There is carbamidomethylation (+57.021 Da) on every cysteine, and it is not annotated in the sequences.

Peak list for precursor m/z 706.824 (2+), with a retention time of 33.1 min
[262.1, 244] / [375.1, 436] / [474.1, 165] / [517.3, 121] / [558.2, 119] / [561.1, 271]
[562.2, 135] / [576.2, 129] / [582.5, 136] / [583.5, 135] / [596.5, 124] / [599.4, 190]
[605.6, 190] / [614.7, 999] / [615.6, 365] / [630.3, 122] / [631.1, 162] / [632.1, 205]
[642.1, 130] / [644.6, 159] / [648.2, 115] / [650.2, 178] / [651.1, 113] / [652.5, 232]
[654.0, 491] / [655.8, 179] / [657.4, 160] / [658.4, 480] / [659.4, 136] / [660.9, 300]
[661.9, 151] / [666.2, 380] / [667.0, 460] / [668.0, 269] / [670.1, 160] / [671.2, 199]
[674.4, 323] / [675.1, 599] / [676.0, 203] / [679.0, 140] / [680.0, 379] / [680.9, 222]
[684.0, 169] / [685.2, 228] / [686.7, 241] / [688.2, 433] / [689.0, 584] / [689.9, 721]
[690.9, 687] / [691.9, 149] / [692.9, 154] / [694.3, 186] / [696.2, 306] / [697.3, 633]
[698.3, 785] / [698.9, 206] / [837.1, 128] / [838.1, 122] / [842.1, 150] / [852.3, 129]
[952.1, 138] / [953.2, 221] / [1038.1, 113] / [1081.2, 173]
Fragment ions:
m/z 262.1: y2
m/z 375.1: y3
m/z 474.1: y4
m/z 558.2: b5-H2O
m/z 561.1: y5
m/z 562.2: y5+i
m/z 576.2: b5
m/z 614.7: y10^2
m/z 650.2: y11^2
m/z 852.3: b7
m/z 1081.2: y9
Sequence: LAM[+15.9949]EDM[+15.9949]ESVLSR
Certainty: 99%
Monoisotopic mass: 1411.6323 Da
Backbone bonds with an ion: 8 of 11
Order taken from the database: E4-D5, M6-E7, S11-R12

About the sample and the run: Enzyme used for proteolysis: trypsin. The data were collected using CID fragmentation. Fragment tolerance: 0.5 m/z.